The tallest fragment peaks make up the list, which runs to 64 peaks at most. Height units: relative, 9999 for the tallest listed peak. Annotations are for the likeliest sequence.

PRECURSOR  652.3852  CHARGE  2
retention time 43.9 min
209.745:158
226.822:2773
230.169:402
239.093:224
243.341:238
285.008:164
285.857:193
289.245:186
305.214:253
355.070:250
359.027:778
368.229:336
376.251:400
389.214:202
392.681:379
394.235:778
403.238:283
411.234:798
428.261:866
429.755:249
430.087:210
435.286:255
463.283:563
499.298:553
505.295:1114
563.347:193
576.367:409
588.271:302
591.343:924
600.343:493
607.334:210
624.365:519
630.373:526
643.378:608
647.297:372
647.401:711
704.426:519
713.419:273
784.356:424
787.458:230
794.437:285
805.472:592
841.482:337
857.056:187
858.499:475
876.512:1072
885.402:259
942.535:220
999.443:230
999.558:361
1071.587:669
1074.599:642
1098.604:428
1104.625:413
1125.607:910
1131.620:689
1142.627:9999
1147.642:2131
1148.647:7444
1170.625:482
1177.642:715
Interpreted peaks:
* 428.261 = y4
* 499.298 = y5
* 600.343 = y6
* 841.482 = y8
* 942.535 = y9
* 463.283 = b2
* 591.343 = b3
* 704.426 = b4
* 805.472 = b5
* 876.512 = b6
* 411.234 = y4-NH3
* 787.458 = b5-H2O
* 858.499 = b6-H2O
* 435.286 = a2
* 563.347 = a3
* 643.378 = precursor-H2O 2+
* 305.214 = whole tag
Potential peptides:
* [TMTpro]-GTQITAPVGR [0.99]
Mods: a TMTpro tag on the N-terminus
Formula: C50[13C]7H99N15[15N]2O17
Precursor error: -1.7 ppm
Explained intensity: 19%
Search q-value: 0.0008
Protein: ATP synthase subunit beta (atpD, Q6MGM7)
Protein's organism: Bdellovibrio bacteriovorus
Measured neutral mass: 1302.756 Da
Peptide ends: one end was not made by the enzyme
Order not shown by the fragments: P7-R10

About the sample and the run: Proteolysis was carried out with trypsin. MS instrument: Orbitrap Fusion Lumos.